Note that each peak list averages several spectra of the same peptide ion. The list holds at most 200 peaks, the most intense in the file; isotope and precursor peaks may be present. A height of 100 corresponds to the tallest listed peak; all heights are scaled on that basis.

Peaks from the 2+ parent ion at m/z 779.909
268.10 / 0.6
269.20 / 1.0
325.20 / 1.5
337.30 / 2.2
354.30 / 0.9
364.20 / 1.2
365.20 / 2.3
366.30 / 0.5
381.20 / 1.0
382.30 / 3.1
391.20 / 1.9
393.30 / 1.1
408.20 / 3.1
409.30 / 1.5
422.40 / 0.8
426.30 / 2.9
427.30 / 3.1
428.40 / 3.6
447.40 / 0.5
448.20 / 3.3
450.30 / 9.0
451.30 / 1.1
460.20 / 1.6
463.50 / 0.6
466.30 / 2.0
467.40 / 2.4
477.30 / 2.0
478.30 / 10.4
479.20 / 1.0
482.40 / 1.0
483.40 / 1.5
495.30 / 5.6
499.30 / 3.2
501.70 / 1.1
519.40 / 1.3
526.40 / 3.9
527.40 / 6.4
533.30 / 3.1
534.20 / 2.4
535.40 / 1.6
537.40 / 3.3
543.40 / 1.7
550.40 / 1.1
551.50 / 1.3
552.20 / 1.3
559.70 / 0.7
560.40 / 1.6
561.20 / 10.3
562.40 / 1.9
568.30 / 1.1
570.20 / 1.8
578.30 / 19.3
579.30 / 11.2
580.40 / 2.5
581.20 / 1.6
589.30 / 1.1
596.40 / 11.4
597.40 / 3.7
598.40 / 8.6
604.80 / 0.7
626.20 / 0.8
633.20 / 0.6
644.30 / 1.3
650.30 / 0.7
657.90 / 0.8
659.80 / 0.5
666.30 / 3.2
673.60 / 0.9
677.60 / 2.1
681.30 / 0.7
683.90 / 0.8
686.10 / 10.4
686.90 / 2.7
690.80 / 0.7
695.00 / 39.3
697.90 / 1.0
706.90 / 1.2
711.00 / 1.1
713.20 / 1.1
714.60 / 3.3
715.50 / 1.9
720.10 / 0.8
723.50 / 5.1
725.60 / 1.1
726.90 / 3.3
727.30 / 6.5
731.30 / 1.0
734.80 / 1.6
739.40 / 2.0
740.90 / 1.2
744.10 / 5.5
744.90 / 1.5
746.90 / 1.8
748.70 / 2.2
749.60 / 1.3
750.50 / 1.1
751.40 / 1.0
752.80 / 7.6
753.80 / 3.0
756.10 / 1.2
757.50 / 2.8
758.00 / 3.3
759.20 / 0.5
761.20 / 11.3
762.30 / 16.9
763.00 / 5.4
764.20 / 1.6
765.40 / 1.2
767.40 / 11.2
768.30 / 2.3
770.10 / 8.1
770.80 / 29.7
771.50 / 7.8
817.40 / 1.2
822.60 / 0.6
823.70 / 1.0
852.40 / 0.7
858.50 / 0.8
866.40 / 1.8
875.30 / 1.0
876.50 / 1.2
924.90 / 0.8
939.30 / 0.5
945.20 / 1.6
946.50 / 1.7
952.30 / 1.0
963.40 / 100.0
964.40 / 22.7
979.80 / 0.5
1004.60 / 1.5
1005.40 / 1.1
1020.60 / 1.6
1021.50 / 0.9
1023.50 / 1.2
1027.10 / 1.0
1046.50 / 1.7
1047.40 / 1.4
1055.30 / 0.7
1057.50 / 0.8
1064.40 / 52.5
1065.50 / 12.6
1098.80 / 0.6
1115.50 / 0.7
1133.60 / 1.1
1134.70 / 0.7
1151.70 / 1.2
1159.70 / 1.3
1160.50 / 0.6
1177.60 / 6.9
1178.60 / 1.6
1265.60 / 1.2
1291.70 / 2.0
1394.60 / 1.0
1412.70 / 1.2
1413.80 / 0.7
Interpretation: LGPNLTPVTEENFK (0.99)
Modified residues: none
Formula: C70H111N17O23
Share of listed intensity explained: 57%
Cleavages seen: 10 of 13
Fragment assignments: 365.20: b4-NH3; 366.30: b4-NH3 isotope; 382.30: b4; 408.20: y3; 467.40: a5; 477.30: b5-H2O; 478.30: b5-NH3; 479.20: b5-NH3 isotope; 495.30: b5; 537.40: y4; 578.30: b6-H2O; 596.40: b6; 597.40: b6 isotope; 666.30: y5; 686.10: y12-H2O 2+; 695.00: y12 2+; 723.50: y13 2+; 767.40: y6; 768.30: y6 isotope; 770.80: prec-H2O 2+; 963.40: y8; 964.40: y8 isotope; 1064.40: y9; 1065.50: y9 isotope; 1177.60: y10; 1178.60: y10 isotope; 1291.70: y11

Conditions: Organism of origin: Schizosaccharomyces pombe. Fragmentation type: CID. MS2 resolution: low (0.5 m/z tolerance).